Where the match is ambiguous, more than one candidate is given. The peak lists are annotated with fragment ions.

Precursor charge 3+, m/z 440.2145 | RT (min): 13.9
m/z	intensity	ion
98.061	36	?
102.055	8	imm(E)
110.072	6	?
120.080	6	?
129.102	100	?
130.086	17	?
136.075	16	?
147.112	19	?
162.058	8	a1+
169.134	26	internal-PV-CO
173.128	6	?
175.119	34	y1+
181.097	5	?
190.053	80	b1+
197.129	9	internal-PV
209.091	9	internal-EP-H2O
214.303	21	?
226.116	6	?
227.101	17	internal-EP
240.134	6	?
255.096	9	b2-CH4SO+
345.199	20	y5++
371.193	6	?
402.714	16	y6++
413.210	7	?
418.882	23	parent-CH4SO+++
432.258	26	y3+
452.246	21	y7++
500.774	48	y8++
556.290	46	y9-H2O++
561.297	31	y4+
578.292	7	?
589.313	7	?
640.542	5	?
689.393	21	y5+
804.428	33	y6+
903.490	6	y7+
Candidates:
* [Acetyl]-M[Oxidation]EPVDKEKER, probability 99%
Calculated mass: 1317.6235 Da; Intensity explained: 64%; Cleavages seen: 8 of 9; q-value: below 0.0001; Observed mass: 1317.622 Da; Order not shown by the fragments: K8-E9

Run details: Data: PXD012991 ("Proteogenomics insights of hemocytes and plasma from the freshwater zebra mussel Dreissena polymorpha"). Source species: Dreissena polymorpha. Cleaved with trypsin. Analysis was carried out on Q Exactive.